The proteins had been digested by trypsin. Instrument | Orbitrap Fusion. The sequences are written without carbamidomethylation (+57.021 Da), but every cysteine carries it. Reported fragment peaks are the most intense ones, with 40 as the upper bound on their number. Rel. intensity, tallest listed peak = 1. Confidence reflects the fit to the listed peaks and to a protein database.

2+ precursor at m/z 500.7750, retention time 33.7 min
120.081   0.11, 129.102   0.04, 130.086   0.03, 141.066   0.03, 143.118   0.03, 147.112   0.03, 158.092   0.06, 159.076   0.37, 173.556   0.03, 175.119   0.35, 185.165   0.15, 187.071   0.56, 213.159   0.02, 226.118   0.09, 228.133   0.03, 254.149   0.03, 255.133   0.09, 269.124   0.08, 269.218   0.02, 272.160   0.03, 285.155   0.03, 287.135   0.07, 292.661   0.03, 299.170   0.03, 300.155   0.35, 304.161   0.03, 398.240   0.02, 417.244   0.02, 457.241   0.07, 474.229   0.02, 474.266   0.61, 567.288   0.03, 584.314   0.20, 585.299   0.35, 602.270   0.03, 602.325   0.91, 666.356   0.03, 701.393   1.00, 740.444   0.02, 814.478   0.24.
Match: DALVQGLER (secure)
Calculated mass: 999.5349 Da
Precursor error: +0.5 ppm
Cleavages seen: 7 of 8
Measured neutral mass: 999.535 Da
Order not shown by the fragments: D1-A2
Ion assignments:
y1	175.119
y2	304.161
y3	417.244
y4	474.266
y5	602.325
y6	701.393
y7	814.478
b2	187.071
b3	300.155
y1-NH3	158.092
y2-NH3	287.135
y4-NH3	457.241
y5-NH3	585.299
y5-H2O++	292.661
a2	159.076
a3	272.160
int(LV-CO)	185.165
int(LV)	213.159
int(VQ)	228.133
int(VQG)	285.155
int(QGL)	299.170
int(LVQG)	398.240